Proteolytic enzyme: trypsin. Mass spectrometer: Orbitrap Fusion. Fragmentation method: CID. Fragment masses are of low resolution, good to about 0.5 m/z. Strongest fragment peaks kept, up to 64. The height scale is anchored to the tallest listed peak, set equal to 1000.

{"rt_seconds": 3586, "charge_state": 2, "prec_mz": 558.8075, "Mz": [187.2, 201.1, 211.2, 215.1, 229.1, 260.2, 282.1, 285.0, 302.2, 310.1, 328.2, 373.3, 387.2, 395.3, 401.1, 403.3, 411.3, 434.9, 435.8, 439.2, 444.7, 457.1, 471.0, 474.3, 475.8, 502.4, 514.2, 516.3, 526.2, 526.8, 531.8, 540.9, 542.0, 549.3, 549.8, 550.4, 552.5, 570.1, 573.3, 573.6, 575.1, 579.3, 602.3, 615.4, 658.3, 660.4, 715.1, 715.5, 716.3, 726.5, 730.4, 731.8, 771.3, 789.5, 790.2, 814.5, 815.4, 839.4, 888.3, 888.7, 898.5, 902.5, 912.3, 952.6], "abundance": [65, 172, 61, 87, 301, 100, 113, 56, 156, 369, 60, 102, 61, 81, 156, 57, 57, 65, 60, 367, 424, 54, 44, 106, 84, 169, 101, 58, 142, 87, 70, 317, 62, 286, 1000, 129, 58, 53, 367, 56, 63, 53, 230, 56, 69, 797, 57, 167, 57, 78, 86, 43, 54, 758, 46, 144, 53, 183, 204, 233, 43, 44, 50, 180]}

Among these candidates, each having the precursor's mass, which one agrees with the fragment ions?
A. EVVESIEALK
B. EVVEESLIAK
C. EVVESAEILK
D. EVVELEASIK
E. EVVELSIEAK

The answer is C.

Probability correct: 0.99
What each peak is: [(260.2, "y2"), (373.3, "y3"), (502.4, "y4"), (573.3, "y5"), (660.4, "y6"), (789.5, "y7"), (395.3, "y7^2"), (444.7, "y8^2"), (229.1, "b2"), (328.2, "b3"), (457.1, "b4"), (615.4, "b6"), (771.3, "y7-H2O"), (211.2, "b2-H2O"), (310.1, "b3-H2O"), (439.2, "b4-H2O"), (526.2, "b5-H2O"), (726.5, "b7-H2O"), (839.4, "b8-H2O"), (201.1, "a2"), (516.3, "a5"), (549.8, "precursor-H2O^2")]